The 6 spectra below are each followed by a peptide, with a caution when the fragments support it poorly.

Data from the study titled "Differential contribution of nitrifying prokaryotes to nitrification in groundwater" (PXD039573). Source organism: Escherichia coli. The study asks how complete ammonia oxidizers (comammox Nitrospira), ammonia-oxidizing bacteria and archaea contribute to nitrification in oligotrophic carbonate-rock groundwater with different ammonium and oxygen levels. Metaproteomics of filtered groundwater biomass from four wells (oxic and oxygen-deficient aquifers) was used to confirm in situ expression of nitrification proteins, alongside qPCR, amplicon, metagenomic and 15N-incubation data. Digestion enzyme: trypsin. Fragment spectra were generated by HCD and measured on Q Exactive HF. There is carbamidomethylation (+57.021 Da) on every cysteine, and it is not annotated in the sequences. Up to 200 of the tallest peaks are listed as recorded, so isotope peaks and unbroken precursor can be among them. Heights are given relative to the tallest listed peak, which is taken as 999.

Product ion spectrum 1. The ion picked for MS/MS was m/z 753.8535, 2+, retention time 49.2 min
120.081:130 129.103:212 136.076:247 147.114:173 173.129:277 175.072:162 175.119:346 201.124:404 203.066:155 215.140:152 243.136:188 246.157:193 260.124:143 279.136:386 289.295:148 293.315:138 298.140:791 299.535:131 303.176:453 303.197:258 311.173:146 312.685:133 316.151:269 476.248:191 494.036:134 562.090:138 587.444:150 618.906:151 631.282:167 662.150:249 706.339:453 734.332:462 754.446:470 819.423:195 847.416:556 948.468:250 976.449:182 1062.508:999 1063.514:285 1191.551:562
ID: DSLENTLT[Formyl]ETEAR [60%]; or DSLENT[Formyl]LTETEAR [25%]
Localization is not certain.
Peaks accounted for (top candidate): 175.119 [y1 +R], 246.157 [y2 +A], 476.248 [y4 +TE], 734.332 [y6 +T[Formyl]E], 847.416 [y7 +L], 948.468 [y8 +T], 1062.508 [y9 +N], 1191.551 [y10 +E], 203.066 [b2 +DS], 316.151 [b3 +L], 298.140 [b3-H2O], 175.072 [a2], 173.129 [internal SL-CO], 201.124 [internal SL], 215.140 [internal TL], 243.136 [internal LE], 1063.514 [y9 isotope]

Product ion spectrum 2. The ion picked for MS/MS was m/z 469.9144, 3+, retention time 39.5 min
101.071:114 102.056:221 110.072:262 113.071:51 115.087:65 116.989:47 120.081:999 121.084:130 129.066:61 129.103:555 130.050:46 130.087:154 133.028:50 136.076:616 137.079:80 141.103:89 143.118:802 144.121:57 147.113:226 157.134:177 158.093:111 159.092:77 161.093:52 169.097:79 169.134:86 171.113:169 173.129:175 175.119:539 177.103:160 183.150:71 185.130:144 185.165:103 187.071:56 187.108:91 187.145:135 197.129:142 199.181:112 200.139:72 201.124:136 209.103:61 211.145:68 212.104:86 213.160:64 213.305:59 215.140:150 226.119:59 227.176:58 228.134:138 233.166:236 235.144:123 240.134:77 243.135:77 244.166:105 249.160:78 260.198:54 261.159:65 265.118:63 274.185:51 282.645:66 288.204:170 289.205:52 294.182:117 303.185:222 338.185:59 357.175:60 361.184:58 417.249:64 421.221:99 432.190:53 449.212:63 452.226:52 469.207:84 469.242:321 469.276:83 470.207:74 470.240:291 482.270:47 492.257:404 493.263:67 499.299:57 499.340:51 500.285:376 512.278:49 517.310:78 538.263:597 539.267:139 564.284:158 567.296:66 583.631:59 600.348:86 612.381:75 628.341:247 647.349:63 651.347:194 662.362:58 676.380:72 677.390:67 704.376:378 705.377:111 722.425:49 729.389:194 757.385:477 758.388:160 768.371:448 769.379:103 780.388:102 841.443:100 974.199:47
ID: TRLEQEIAT[Formyl]YR [85%]
Peaks accounted for: 175.119 [y1 +R], 338.185 [y2 +Y], 538.263 [y4 +AT[Formyl]], 651.347 [y5 +I], 780.388 [y6 +E], 500.285 [b4], 628.341 [b5 +Q], 757.385 [b6 +E], 158.093 [y1-NH3], 449.212 [y3-H2O], 482.270 [b4-H2O], 600.348 [a5], 729.389 [a6], 101.071 [immonium Q], 102.056 [immonium E], 136.076 [immonium Y], 137.079 [immonium Y isotope], 539.267 [y4 isotope], 758.388 [b6 isotope]

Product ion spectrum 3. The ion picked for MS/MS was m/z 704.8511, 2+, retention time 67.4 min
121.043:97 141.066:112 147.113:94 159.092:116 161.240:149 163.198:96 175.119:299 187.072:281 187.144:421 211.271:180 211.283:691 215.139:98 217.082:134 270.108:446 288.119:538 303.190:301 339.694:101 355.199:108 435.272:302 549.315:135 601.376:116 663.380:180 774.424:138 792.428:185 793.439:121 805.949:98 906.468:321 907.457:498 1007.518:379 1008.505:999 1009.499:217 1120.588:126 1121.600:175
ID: ADTLTDEIN[Deamidated]FLR [70%]
Peaks accounted for: 175.119 [y1 +R], 435.272 [y3 +FL], 663.380 [y5 +IN[Deamidated]], 792.428 [y6 +E], 907.457 [y7 +D], 1008.505 [y8 +T], 1121.600 [y9 +L], 187.072 [b2 +AD], 288.119 [b3 +T], 774.424 [y6-H2O], 270.108 [b3-H2O], 187.144 [internal TL-CO], 215.139 [internal TL], 217.082 [internal DT]

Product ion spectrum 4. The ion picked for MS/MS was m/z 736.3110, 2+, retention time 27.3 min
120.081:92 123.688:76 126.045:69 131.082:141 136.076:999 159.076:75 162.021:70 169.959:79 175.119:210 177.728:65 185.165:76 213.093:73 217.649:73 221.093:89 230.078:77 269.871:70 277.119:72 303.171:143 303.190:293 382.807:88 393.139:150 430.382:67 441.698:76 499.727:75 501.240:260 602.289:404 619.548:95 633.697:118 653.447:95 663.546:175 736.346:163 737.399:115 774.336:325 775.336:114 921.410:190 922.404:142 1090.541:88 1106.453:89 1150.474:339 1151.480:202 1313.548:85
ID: SAYGGDFGDTPNDR [99%]
Peaks accounted for: 175.119 [y1 +R], 501.240 [y4 +PND], 602.289 [y5 +T], 774.336 [y7 +GD], 921.410 [y8 +F], 1150.474 [y11 +GGD], 1313.548 [y12 +Y], 159.076 [b2 +SA], 131.082 [a2], 221.093 [internal YG], 230.078 [internal ND], 393.139 [internal YGGD], 120.081 [immonium F], 136.076 [immonium Y], 775.336 [y7 isotope], 1151.480 [y11 isotope]

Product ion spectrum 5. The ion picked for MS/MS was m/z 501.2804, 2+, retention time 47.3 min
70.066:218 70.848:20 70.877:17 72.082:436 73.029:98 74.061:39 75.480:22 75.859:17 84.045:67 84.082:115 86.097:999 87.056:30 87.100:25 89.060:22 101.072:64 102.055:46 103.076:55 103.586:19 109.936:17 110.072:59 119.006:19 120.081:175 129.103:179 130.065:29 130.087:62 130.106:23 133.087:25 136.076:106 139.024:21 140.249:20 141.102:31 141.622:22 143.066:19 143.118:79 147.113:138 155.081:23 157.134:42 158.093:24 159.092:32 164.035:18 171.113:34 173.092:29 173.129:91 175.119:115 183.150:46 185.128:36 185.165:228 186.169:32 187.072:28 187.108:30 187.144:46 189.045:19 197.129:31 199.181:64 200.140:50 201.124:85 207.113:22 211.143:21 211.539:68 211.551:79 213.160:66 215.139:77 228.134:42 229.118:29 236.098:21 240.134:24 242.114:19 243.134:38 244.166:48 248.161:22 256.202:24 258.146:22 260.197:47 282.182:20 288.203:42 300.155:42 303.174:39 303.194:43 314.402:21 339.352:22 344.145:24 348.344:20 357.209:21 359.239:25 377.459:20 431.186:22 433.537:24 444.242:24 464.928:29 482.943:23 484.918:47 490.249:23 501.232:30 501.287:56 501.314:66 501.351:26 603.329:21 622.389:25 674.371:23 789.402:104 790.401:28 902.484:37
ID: VLDALDS[Formyl]IK [75%]
Peaks accounted for: 147.113 [y1 +K], 260.197 [y2 +I], 490.249 [y4 +DS[Formyl]], 603.329 [y5 +L], 674.371 [y6 +A], 789.402 [y7 +D], 902.484 [y8 +L], 213.160 [b2 +VL], 129.103 [y1-H2O], 130.087 [y1-NH3], 357.209 [y3-H2O], 185.165 [a2], 300.155 [internal LDA], 344.145 [internal LDS[Formyl]], 72.082 [immonium V], 84.082 [immonium K-NH3], 86.097 [immonium L/I], 87.100 [immonium L/I isotope], 130.106 [y1-H2O isotope], 186.169 [a2 isotope], 790.401 [y7 isotope]

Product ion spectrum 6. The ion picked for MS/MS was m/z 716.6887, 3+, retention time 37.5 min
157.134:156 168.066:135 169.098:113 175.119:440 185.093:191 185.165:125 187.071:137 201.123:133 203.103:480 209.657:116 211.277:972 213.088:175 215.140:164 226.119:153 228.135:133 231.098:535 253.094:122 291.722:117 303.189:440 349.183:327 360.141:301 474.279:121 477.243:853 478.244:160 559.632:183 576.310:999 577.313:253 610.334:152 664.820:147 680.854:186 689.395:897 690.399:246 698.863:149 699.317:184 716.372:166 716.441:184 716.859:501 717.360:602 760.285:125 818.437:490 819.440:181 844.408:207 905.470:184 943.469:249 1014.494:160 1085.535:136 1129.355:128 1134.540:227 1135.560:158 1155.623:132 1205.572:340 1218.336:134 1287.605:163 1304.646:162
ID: TEELNKEVAS[Formyl]NSELVQSSR [85%]
Peaks accounted for: 175.119 [y1 +R], 349.183 [y3 +SS], 477.243 [y4 +Q], 576.310 [y5 +V], 689.395 [y6 +L], 818.437 [y7 +E], 905.470 [y8 +S], 1134.540 [y10 +S[Formyl]N], 1205.572 [y11 +A], 1304.646 [y12 +V], 231.098 [b2 +TE], 360.141 [b3 +E], 844.408 [b7], 943.469 [b8 +V], 213.088 [b2-H2O], 203.103 [a2], 187.071 [internal AS[Formyl]], 228.135 [internal LN], 478.244 [y4 isotope], 577.313 [y5 isotope], 690.399 [y6 isotope], 819.440 [y7 isotope]